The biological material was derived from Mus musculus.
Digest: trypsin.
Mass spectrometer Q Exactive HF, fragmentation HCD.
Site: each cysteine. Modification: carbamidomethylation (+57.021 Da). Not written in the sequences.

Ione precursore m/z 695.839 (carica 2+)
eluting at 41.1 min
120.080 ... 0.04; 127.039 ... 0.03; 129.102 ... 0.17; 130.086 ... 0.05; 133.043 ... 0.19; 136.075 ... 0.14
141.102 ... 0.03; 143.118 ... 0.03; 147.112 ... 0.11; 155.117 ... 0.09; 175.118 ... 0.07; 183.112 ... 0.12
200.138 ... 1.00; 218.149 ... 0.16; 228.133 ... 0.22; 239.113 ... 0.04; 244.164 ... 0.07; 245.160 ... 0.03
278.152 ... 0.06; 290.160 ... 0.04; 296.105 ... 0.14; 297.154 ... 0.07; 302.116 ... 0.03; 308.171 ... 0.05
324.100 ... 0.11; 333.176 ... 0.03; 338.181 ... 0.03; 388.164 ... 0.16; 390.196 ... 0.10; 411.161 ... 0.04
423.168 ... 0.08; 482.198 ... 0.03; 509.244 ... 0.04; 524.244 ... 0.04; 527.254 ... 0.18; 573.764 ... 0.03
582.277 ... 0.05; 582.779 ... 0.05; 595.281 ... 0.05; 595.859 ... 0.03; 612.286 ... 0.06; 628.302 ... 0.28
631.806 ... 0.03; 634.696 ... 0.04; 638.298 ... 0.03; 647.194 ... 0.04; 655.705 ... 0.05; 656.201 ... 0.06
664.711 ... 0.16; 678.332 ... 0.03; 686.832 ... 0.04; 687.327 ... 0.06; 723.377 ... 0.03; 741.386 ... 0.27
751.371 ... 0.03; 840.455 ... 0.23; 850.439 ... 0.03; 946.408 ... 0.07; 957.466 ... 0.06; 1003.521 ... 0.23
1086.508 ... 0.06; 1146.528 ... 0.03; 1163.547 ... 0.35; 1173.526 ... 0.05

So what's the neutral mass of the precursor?
Subtract 1.00728 from the m/z and multiply the result by 2: 1389.663 Da.

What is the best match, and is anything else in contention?
NICYVITHGDAK
Est. probability: 99%

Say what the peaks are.
147.112 -> y1; 218.149 -> y2; 333.176 -> y3; 390.196 -> y4; 527.254 -> y5; 628.302 -> y6; 741.386 -> y7; 840.455 -> y8; 1003.521 -> y9; 1163.547 -> y10; 582.277 -> y10²⁺; 228.133 -> b2; 388.164 -> b3; 1173.526 -> b10; 129.102 -> y1-H2O; 130.086 -> y1-NH3; 509.244 -> y5-H2O; 723.377 -> y7-H2O; 1146.528 -> y10-NH3; 573.764 -> y10-NH3²⁺; 200.138 -> a2; 686.832 -> prec-H2O²⁺; 687.327 -> prec-NH3²⁺; 239.113 -> int. TH; 296.105 -> int. CY-CO; 324.100 -> int. CY; 411.161 -> int. THGD; 423.168 -> int. CYV; 133.043 -> Imm-C(cam); 136.075 -> Imm-Y; 582.779 -> y10²⁺ 13C

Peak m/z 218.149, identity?
The peak at m/z 218.149 is assigned to y2, which represents the last 2 residues (AK), charge 1+.

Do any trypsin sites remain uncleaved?
None present.

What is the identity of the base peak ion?
m/z 200.138 = a2; the first 2 residues (NI), charge 1+, minus CO.

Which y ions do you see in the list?
y1, y2, y3, y4, y5, y6, y7, y8, y9 and y10.